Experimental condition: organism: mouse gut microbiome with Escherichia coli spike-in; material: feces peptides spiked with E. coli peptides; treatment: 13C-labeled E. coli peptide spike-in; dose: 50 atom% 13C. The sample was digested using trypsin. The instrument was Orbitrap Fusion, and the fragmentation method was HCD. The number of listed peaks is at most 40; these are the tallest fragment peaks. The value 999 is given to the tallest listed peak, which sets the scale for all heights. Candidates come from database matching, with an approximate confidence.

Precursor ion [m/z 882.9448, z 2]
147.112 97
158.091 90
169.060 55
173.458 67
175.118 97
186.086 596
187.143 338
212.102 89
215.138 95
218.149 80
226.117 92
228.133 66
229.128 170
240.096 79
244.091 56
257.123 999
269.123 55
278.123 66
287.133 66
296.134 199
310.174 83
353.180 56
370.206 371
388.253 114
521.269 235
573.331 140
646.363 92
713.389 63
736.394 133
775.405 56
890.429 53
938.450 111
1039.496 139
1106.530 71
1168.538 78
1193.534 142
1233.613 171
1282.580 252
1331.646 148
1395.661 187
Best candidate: NAAIINETSDYGQGLAK
Conf.: confident
Modified residues: none
Molecular formula: C75H121N21O28
Matched intensity: 63%
Backbone bonds with an ion: 12 of 16
Residues the ladder does not order: N1-A2, S9-D10, G12-Q13, G14-L15
What each peak is: {"y1": 147.112, "a2": 158.091, "b2-NH3": 169.060, "b2": 186.086, "y2": 218.149, "int IN": 228.133, "a3": 229.128, "b3-NH3": 240.096, "int NE": 244.091, "b3": 257.123, "b4-NH3": 353.180, "b4": 370.206, "y4": 388.253, "y6": 573.331, "y7": 736.394, "y9": 938.450, "y10": 1039.496, "y11": 1168.538, "y12": 1282.580, "y13": 1395.661}